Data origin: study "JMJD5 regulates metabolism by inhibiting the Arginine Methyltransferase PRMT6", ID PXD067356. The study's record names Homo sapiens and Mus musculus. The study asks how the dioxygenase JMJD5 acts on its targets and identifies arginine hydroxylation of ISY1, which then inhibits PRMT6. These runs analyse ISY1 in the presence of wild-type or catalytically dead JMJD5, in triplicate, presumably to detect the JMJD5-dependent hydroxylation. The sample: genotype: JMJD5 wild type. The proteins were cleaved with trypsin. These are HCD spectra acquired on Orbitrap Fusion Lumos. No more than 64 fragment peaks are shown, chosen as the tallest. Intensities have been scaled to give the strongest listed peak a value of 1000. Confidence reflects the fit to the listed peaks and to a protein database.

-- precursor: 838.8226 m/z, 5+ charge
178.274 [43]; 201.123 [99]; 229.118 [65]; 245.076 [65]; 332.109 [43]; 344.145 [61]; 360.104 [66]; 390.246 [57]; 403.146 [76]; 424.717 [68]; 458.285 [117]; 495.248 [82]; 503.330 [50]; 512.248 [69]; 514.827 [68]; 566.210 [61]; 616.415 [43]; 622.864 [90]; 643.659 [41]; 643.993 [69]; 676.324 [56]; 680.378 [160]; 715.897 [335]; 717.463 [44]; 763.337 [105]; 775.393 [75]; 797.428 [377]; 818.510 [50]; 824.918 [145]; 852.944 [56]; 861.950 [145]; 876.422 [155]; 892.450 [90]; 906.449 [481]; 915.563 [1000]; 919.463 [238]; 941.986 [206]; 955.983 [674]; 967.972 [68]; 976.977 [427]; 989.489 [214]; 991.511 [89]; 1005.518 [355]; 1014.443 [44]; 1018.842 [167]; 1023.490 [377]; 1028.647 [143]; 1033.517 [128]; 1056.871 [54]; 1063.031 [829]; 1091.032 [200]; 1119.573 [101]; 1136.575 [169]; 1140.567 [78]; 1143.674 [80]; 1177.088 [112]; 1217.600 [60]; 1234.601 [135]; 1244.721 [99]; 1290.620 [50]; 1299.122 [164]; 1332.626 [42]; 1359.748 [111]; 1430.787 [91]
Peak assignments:
| m/z | ion |
|---|---|
| 201.123 | internal DL-CO |
| 229.118 | internal DL |
| 245.076 | internal DE |
| 332.109 | internal DTD |
| 344.145 | internal DLD |
| 360.104 | internal DDE |
| 390.246 | y3 |
| 403.146 | internal ADTD |
| 458.285 | y8++ |
| 503.330 | y4 |
| 512.248 | b8++ |
| 514.827 | y9++ |
| 616.415 | y5 |
| 622.864 | y11++ |
| 676.324 | internal PGRMAY |
| 680.378 | y12++ |
| 715.897 | y13++ |
| 717.463 | y6 |
| 763.337 | b6 |
| 797.428 | y14++ |
| 818.510 | y7 |
| 824.918 | b14++ |
| 852.944 | y15-H2O++ |
| 861.950 | y15++ |
| 876.422 | b7 |
| 906.449 | b15++ |
| 915.563 | y8 |
| 919.463 | y16++ |
| 955.983 | b16++ |
| 967.972 | y17-H2O++ |
| 976.977 | y17++ |
| 1005.518 | b17++ |
| 1018.842 | y27+++ |
| 1023.490 | b8 |
| 1028.647 | y9 |
| 1033.517 | y18++ |
| 1063.031 | b18++ |
| 1091.032 | y19++ |
| 1119.573 | b19++ |
| 1136.575 | b9 |
| 1140.567 | y20++ |
| 1143.674 | y10 |
| 1177.088 | b20++ |
| 1234.601 | b21++ |
| 1244.721 | y11 |
| 1290.620 | b22-NH3++ |
| 1299.122 | b22++ |
| 1359.748 | y12 |
| 1430.787 | y13 |
Leading candidate: AYERNELFLPGRMAYVVDLDDEYADTDIPTTLIRSK
Probability correct: 0.99
Lower-ranked matches: n/a
Mods: none; Elemental formula: C186H289N47O61S; Calculated mass: 4189.0678 Da; Error: +2.1 ppm; Share of listed intensity explained: 88%; Protein: Protein Red (IK, Q13123); Location: 225-260; Protein's organism: Homo sapiens; Observed mass: 4189.077 Da